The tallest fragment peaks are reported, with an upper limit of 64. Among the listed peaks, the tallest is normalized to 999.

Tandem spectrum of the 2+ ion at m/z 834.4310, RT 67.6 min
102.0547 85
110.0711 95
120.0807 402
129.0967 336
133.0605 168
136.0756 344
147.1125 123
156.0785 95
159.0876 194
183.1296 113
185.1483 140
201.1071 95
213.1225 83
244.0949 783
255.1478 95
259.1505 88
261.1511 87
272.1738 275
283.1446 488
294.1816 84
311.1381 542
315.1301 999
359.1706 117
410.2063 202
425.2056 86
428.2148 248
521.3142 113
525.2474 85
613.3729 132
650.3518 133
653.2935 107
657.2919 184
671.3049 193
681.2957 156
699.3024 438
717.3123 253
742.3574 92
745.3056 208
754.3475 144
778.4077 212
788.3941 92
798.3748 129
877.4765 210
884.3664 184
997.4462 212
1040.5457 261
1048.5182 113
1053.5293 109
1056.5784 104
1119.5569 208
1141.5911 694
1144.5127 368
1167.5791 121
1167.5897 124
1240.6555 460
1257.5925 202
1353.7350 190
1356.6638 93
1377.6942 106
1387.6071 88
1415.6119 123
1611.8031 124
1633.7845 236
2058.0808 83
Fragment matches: none
Call: no peptide assigned
Neutral mass: 1666.847 Da

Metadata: Digested with trypsin.